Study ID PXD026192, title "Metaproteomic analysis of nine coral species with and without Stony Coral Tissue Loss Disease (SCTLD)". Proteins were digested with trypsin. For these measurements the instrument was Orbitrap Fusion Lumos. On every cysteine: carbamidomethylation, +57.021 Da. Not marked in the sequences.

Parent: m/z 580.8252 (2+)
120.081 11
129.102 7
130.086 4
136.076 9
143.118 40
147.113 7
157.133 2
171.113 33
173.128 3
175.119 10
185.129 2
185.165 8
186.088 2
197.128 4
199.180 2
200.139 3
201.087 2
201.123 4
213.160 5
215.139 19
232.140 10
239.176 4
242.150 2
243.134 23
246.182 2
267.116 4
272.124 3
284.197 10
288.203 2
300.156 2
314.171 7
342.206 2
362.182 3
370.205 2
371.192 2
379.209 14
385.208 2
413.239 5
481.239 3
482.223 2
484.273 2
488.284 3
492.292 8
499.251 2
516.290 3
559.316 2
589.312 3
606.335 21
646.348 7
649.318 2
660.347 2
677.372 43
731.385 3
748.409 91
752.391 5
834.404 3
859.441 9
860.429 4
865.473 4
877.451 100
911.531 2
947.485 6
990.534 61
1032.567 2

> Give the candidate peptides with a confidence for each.
AVIEAANLFGR - 99%

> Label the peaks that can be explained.
ion	m/z
y8	877.45
y7	748.41
y9	990.53
y6	677.37
a2	143.12
b2	171.11
IE internal	243.13
y5	606.34
IE-CO internal	215.14
y3	379.21
immonium F	120.08
b3	284.20
y2	232.14
y1	175.12
y8-H2O	859.44
VI-CO internal	185.17
y4	492.29
IEA internal	314.17
b4	413.24
VI internal	213.16
y8-NH3	860.43
y5-NH3	589.31
y3-NH3	362.18
y7-NH3	731.39
EAA internal	272.12
EA internal	201.09
AN internal	186.09
y6-NH3	660.35
b5	484.27
IEAA internal	385.21

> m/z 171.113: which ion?
m/z 171.113, ion b2, the first 2 residues (AV), charge 1+.

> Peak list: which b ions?
b2, b3, b4 and b5.